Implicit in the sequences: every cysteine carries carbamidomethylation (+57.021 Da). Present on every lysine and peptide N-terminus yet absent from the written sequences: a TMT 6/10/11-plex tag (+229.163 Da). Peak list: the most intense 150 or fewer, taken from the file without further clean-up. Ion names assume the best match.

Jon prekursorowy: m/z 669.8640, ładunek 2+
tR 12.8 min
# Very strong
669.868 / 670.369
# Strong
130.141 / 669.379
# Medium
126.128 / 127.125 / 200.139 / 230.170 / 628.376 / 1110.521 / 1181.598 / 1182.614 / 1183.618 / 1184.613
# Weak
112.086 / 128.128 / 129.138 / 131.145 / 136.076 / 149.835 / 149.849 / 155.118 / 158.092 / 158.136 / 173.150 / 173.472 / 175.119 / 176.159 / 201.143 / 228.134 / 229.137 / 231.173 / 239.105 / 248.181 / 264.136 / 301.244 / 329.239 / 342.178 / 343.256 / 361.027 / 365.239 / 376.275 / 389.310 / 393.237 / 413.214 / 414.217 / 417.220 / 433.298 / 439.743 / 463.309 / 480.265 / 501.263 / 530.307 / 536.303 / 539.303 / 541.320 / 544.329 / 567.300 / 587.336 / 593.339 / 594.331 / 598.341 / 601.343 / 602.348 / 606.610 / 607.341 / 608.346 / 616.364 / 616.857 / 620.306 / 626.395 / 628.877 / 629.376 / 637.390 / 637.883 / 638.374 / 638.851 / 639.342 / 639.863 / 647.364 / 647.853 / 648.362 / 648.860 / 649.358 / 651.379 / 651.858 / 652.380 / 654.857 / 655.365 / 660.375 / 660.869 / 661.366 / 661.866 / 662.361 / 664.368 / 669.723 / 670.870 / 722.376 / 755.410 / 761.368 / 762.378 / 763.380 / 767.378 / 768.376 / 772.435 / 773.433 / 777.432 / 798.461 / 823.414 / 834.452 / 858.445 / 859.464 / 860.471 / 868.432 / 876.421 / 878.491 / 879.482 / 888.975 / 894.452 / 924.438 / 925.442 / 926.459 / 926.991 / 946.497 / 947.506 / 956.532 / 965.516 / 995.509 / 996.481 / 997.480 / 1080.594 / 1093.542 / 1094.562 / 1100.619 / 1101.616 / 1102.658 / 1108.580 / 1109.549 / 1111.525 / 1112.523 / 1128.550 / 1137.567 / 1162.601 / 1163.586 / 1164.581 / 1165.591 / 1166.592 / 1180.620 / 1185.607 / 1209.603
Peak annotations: 175.119 y1 +R | 772.435 y7 | 859.464 y8 +S | 946.497 y9 +S | 393.237 b1 +Y | 480.265 b2 +S | 567.300 b3 +S | 777.432 b5 +PL | 878.491 b6 +T | 965.516 b7 +S | 158.092 y1-NH3 | 755.410 y7-NH3 | 365.239 a1 | 539.303 a3 | 660.869 parent-H2O++ | 669.868 parent++ | 112.086 R-NH3 immonium | 136.076 Y immonium | 230.170 tag ion | 126.128 tag reporter | 127.125 tag reporter | 128.128 tag reporter | 129.138 tag reporter | 130.141 tag reporter | 131.145 tag reporter | 231.173 tag ion isotope | 661.366 parent-H2O++ isotope | 661.866 parent-H2O++ 2nd isotope | 670.369 parent++ isotope | 670.870 parent++ 2nd isotope | 773.433 y7 isotope | 860.471 y8 isotope | 947.506 y9 isotope
Matches:
1. YSSPLTSQAR, 99%
Modified residues: only the fixed ones; Formula: C55[13C]4H96N15[15N]O19; Precursor error: -0.6 ppm; Share of listed intensity explained: 55%; Bond coverage: 7 of 9; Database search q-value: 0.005; Protein match: Acyl-coenzyme A oxidase (CHLRE_05g232002v5, A0A2K3DRX6); Position in protein: 311-320; Organism: Chlamydomonas reinhardtii; Neutral mass: 1337.713 Da; Residues the ladder does not order: P4-L5, Q8-A9

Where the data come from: The sample comes from Chlamydomonas reinhardtii. The study examines extracellular vesicles released by the green microalga Chlamydomonas reinhardtii at different growth stages and under nitrogen depletion. EV proteomes were compared across logarithmic growth, nitrogen depletion and plateau (stationary) stage cultures, each in triplicate. Sample details: material: extracellular vesicles from culture medium. Protease for the digest: trypsin. Fragmentation by HCD; spectra measured on Orbitrap Fusion.